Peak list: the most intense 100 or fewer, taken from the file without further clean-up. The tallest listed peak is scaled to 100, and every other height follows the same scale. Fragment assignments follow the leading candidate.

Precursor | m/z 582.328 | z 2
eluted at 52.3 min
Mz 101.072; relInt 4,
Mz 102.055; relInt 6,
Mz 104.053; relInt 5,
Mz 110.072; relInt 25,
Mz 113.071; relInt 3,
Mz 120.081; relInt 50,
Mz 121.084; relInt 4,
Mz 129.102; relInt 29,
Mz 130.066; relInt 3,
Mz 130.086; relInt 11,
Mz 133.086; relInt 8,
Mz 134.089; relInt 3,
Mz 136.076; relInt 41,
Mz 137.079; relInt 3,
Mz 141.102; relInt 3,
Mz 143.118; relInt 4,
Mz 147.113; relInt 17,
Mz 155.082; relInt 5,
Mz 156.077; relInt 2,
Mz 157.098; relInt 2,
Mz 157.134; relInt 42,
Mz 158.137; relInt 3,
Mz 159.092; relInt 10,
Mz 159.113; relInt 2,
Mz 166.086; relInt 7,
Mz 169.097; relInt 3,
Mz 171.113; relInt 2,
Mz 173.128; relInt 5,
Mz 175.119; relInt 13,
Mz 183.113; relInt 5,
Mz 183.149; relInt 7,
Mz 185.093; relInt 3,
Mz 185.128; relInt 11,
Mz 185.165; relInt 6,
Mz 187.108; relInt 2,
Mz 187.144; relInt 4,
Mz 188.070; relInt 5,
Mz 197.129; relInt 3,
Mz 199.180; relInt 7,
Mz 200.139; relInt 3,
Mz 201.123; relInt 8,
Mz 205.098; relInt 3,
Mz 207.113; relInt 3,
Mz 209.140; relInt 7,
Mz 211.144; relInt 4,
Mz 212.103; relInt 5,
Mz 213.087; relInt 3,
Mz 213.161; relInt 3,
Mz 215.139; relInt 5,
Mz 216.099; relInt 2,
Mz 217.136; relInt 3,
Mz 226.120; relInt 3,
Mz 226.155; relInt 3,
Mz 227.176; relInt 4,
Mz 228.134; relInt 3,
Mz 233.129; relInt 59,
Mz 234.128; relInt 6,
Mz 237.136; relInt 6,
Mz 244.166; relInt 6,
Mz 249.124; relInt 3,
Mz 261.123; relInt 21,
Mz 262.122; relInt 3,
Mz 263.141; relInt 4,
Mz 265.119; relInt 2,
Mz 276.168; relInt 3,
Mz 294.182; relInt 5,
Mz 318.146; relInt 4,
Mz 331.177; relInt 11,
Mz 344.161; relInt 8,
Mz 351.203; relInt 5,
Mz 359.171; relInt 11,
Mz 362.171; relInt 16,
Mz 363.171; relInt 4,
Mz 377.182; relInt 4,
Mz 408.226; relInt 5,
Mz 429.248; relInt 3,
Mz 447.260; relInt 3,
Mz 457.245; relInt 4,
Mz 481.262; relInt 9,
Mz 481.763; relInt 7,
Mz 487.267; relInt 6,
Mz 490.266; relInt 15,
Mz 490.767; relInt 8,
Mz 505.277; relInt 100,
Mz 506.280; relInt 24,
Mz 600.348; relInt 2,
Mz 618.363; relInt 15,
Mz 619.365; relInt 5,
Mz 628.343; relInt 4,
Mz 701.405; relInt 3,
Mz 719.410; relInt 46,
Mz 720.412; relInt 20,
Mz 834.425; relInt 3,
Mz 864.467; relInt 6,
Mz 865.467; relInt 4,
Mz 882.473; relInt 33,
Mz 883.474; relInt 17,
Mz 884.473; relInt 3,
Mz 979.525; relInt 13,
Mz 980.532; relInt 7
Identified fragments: 147.113 is y1 +K, 294.182 is y2 +F, 351.203 is y3 +G, 408.226 is y4 +G, 505.277 is y5 +P, 618.363 is y6 +L, 719.410 is y7 +T, 882.473 is y8 +Y, 979.525 is y9 +P, 490.266 is y9++, 185.128 is b2 +AL, 129.102 is y1-H2O, 130.086 is y1-NH3, 701.405 is y7-H2O, 864.467 is y8-H2O, 481.262 is y9-H2O++, 157.134 is a2, 155.082 is int(PG), 183.149 is int(LP-CO), 187.144 is int(TL-CO), 197.129 is int(TL-H2O), 205.098 is int(GF), 211.144 is int(LP), 212.103 is int(PGG), 215.139 is int(TL), 233.129 is int(PY-CO), 261.123 is int(PY), 265.119 is int(YT), 344.161 is int(PYT-H2O), 359.171 is int(PGGF), 362.171 is int(PYT), 120.081 is imm(F), 136.076 is imm(Y), 121.084 is imm(F) isotope, 137.079 is imm(Y) isotope, 158.137 is a2 isotope, 363.171 is int(PYT) isotope, 481.763 is y9-H2O++ isotope, 490.767 is y9++ isotope, 506.280 is y5 isotope, 619.365 is y6 isotope, 720.412 is y7 isotope, 865.467 is y8-H2O isotope, 883.474 is y8 isotope, 884.473 is y8 2nd isotope, 980.532 is y9 isotope
Best match: ALPYTLPGGFK 99%
Mods: none; Chemical formula: C57H86N12O14; Intensity explained: 73%; Bond coverage: 9 of 10; Stretches of unproven order: A1-L2

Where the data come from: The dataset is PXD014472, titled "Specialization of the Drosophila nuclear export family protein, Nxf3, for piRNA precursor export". The sample analysed here came from Drosophila melanogaster. The study asks how piRNA precursors from dual-strand clusters in Drosophila ovaries are exported from the nucleus, and identifies Bootlegger and Nxf3 as required factors. Nxf3 was immunoprecipitated from wild-type ovaries and its co-purifying proteins were identified by mass spectrometry. Experimental condition: strain: w1118; material: ovary; genotype: wild type (control); time: 3-5 days old; treatment: Nxf3 immunoprecipitation; extract: anti-Nxf3 immunoprecipitate, on-bead trypsin digest. Proteins were digested with trypsin. Fragmentation: HCD; instrument: Q Exactive HF.